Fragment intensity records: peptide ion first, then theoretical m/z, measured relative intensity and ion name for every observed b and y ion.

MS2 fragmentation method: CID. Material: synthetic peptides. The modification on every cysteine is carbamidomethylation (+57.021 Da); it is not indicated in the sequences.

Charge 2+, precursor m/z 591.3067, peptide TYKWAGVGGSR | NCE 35
- 238.135 (1) "y5++"
- 265.118 (4) "b2+"
- 319.172 (2) "y3+"
- 376.194 (14) "y4+"
- 393.213 (8) "b3+"
- 432.224 (1) "b8++"
- 459.251 (70) "y9++"
- 475.262 (6) "y5+"
- 532.284 (34) "y6+"
- 540.783 (6) "y10++"
- 579.293 (27) "b4+"
- 603.321 (54) "y7+"
- 650.330 (15) "b5+"
- 707.351 (2) "b6+"
- 789.400 (100) "y8+"
- 806.420 (7) "b7+"
- 863.441 (2) "b8+"
- 917.495 (15) "y9+"
- 1007.495 (1) "b10+"

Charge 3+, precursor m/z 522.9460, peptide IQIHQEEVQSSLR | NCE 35
- 175.119 (8) "y1+"
- 231.637 (3) "y4++"
- 242.150 (22) "b2+"
- 246.650 (1) "b4++"
- 288.203 (9) "y2+"
- 295.666 (13) "y5++"
- 310.679 (2) "b5++"
- 345.201 (9) "y6++"
- 355.234 (4) "b3+"
- 375.235 (38) "y3+"
- 409.722 (8) "y7++"
- 439.722 (27) "b7++"
- 462.267 (100) "y4+"
- 474.243 (6) "y8++"
- 489.256 (51) "b8++"
- 492.293 (11) "b4+"
- 538.273 (6) "y9++"
- 553.285 (52) "b9++"
- 590.326 (74) "y5+"
- 596.801 (11) "b10++"
- 606.802 (9) "y10++"
- 620.352 (7) "b5+"
- 640.318 (2) "b11++"
- 663.344 (93) "y11++"
- 689.394 (19) "y6+"
- 696.859 (10) "b12++"
- 727.373 (19) "y12++"
- 749.394 (6) "b6+"
- 818.437 (23) "y7+"
- 878.437 (28) "b7+"
- 947.479 (4) "y8+"
- 977.505 (14) "b8+"
- 1075.538 (1) "y9+"

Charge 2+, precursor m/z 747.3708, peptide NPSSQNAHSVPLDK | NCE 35
- 262.140 (6) "y2+"
- 299.135 (1) "b3+"
- 375.224 (2) "y3+"
- 472.277 (100) "y4+"
- 514.226 (3) "b5+"
- 554.791 (2) "y10++"
- 571.345 (8) "y5+"
- 598.307 (8) "y11++"
- 616.805 (3) "b12++"
- 628.269 (4) "b6+"
- 641.823 (35) "y12++"
- 658.377 (17) "y6+"
- 674.318 (5) "b13++"
- 690.349 (45) "y13++"
- 699.306 (10) "b7+"
- 795.436 (12) "y7+"
- 836.365 (13) "b8+"
- 866.473 (9) "y8+"
- 923.397 (9) "b9+"
- 980.516 (10) "y9+"
- 1022.465 (86) "b10+"
- 1108.575 (6) "y10+"
- 1195.607 (13) "y11+"
- 1232.602 (5) "b12+"
- 1282.639 (5) "y12+"
- 1347.629 (5) "b13+"

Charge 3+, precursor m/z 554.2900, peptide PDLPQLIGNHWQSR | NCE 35
- 213.087 (15) "b2+"
- 326.171 (8) "b3+"
- 357.178 (2) "y5++"
- 390.210 (2) "y3+"
- 442.710 (7) "y7++"
- 499.252 (3) "y8++"
- 543.291 (7) "b10++"
- 576.289 (4) "y4+"
- 619.823 (4) "y10++"
- 664.366 (3) "b6+"
- 668.349 (100) "y11++"
- 713.348 (1) "y5+"
- 724.891 (35) "y12++"
- 777.451 (1) "b7+"
- 782.405 (19) "y13++"
- 884.412 (5) "y7+"
- 997.496 (2) "y8+"

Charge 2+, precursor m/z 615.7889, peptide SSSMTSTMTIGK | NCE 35
- 175.071 (2) "b2+"
- 204.134 (19) "y2+"
- 262.103 (6) "b3+"
- 317.218 (19) "y3+"
- 393.144 (7) "b4+"
- 418.266 (30) "y4+"
- 419.721 (4) "y8++"
- 485.241 (4) "y9++"
- 494.192 (15) "b5+"
- 528.757 (35) "y10++"
- 549.307 (20) "y5+"
- 572.273 (6) "y11++"
- 581.224 (7) "b6+"
- 650.354 (28) "y6+"
- 682.271 (4) "b7+"
- 737.386 (76) "y7+"
- 813.312 (9) "b8+"
- 838.434 (100) "y8+"
- 914.359 (7) "b9+"
- 969.474 (24) "y9+"
- 1027.443 (15) "b10+"
- 1056.506 (39) "y10+"
- 1084.465 (6) "b11+"

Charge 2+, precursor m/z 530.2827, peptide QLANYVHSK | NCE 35
- 234.145 (25) "y2+"
- 242.150 (25) "b2+"
- 313.187 (16) "b3+"
- 371.204 (32) "y3+"
- 374.193 (9) "y6++"
- 409.711 (10) "y7++"
- 413.714 (6) "b7++"
- 427.230 (4) "b4+"
- 457.230 (3) "b8++"
- 466.253 (3) "y8++"
- 470.272 (32) "y4+"
- 590.293 (4) "b5+"
- 633.336 (26) "y5+"
- 689.362 (7) "b6+"
- 747.378 (32) "y6+"
- 818.416 (100) "y7+"
- 826.421 (19) "b7+"
- 913.453 (6) "b8+"
- 931.500 (4) "y8+"

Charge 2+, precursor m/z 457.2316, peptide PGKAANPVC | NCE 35
- 179.048 (54) "y1+"
- 278.117 (2) "y2+"
- 283.176 (6) "b3+"
- 318.677 (8) "b7++"
- 354.214 (53) "b4+"
- 368.211 (51) "b8++"
- 375.170 (44) "y3+"
- 380.195 (3) "y7++"
- 408.705 (3) "y8++"
- 425.251 (17) "b5+"
- 489.213 (14) "y4+"
- 539.294 (40) "b6+"
- 560.250 (2) "y5+"
- 636.346 (2) "b7+"
- 735.415 (100) "b8+"
- 759.382 (1) "y7+"
- 816.403 (3) "y8+"

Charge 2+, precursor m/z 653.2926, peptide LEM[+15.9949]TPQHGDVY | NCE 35
- 243.134 (6) "b2+"
- 281.150 (8) "y2+"
- 359.661 (1) "y6++"
- 390.169 (6) "b3+"
- 491.217 (10) "b4+"
- 513.221 (16) "b9++"
- 532.229 (10) "y9++"
- 562.756 (100) "b10++"
- 588.270 (3) "b5+"
- 590.257 (8) "y5+"
- 596.751 (4) "y10++"
- 716.328 (3) "b6+"
- 718.315 (1) "y6+"
- 815.368 (40) "y7+"
- 853.387 (7) "b7+"
- 910.409 (1) "b8+"
- 916.416 (20) "y8+"
- 1025.436 (22) "b9+"
- 1063.451 (20) "y9+"
- 1124.504 (17) "b10+"

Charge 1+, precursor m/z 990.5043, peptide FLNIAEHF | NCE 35
- 303.145 (15) "y2+"
- 375.203 (6) "b3+"
- 432.188 (10) "y3+"
- 488.287 (3) "b4+"
- 503.225 (16) "y4+"
- 559.324 (4) "b5+"
- 616.309 (8) "y5+"
- 688.366 (15) "b6+"
- 730.352 (15) "y6+"
- 825.425 (100) "b7+"
- 843.436 (16) "y7+"

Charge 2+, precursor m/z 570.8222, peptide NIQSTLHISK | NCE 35
- 228.134 (18) "b2+"
- 234.145 (12) "y2+"
- 347.229 (11) "y3+"
- 356.193 (15) "b3+"
- 397.711 (3) "b7++"
- 443.225 (5) "b4+"
- 454.253 (2) "b8++"
- 457.259 (28) "y8++"
- 484.288 (24) "y4+"
- 497.769 (2) "b9++"
- 513.801 (19) "y9++"
- 544.273 (5) "b5+"
- 597.372 (11) "y5+"
- 657.357 (4) "b6+"
- 698.420 (15) "y6+"
- 785.452 (69) "y7+"
- 794.416 (13) "b7+"
- 907.500 (26) "b8+"
- 913.510 (100) "y8+"
- 994.532 (10) "b9+"

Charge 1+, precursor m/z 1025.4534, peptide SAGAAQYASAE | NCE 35
- 486.231 (11) "b6+"
- 540.230 (15) "y5+"
- 649.294 (11) "b7+"
- 668.289 (10) "y6+"
- 720.331 (50) "b8+"
- 807.363 (47) "b9+"
- 867.384 (24) "y9+"
- 878.400 (100) "b10+"